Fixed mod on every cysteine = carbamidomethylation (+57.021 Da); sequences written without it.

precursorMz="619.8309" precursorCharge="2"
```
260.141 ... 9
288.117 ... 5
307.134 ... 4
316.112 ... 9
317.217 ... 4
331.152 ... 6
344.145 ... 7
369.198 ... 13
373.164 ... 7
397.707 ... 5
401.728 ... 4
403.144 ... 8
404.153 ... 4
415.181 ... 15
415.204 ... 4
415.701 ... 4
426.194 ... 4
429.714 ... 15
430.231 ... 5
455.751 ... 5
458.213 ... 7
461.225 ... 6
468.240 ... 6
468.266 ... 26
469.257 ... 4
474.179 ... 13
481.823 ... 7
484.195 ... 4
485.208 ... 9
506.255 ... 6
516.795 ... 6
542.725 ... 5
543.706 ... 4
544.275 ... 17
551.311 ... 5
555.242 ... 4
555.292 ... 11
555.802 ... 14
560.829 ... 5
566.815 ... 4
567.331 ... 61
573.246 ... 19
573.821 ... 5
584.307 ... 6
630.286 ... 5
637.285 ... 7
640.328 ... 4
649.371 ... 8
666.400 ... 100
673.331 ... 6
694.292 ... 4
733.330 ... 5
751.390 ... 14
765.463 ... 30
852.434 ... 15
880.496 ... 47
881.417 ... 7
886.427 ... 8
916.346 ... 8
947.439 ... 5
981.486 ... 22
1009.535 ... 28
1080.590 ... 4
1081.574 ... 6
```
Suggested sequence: ASAEDVVVVHGR (probable, 90%)
PTMs: none; Theoretical neutral mass: 1237.6415 Da; Error: +4.6 ppm; Share of listed intensity explained: 58%; Cleavages seen: 9 of 11; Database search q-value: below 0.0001; Protein: Acetyl-CoA acyltransferase 1 (ACAA1, Q3ZC41); Protein positions: 33-44; Species: Bos taurus; Neutral mass: 1237.647 Da; Order not shown by the fragments: H10-R12
Interpreted peaks: 288.117 (internal-SAE), 316.112 (internal-AED), 344.145 (internal-EDV), 369.198 (y3), 403.144 (internal-SAED), 415.181 (internal-AEDV), 468.266 (y4), 474.179 (b5), 555.242 (b6-H2O), 567.331 (y5), 573.246 (b6), 584.307 (y11++), 649.371 (y6-NH3), 666.400 (y6), 765.463 (y7), 852.434 (b9-H2O), 880.496 (y8), 1009.535 (y9), 1080.590 (y10)

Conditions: Source organism: Bos taurus. Proteolysis was carried out with trypsin. Mass spectrometer: timsTOF.